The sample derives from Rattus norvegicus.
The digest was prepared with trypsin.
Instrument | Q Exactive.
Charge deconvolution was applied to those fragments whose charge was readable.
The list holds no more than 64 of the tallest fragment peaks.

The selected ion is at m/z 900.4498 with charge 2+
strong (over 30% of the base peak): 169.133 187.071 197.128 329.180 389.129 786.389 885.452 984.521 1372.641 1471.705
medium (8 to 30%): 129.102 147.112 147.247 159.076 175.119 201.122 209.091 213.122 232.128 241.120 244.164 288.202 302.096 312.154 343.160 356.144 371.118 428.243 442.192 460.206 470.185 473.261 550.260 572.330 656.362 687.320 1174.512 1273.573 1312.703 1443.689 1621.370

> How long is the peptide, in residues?
It has 17 residues.

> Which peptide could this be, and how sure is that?
GEDSVPDTVHHVVVPVN
Confidence: very high

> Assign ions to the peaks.
- a2, 159.076
- b2, 187.071
- y2, 232.128
- b3, 302.096
- y3-NH3, 312.154
- y3, 329.180
- b4-H2O, 371.118
- b4, 389.129
- y4, 428.243
- b5-H2O, 470.185
- int VHHV, 473.261
- int PDTVH, 550.260
- int PDTVHH, 687.320
- b11, 1174.512
- b12, 1273.573
- y12, 1312.703
- b13, 1372.641
- b14, 1471.705

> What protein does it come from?
ATP-dependent RNA helicase DDX1 (Ddx1, Q641Y8), residues 433 to 449.

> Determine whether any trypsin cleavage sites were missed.
Zero.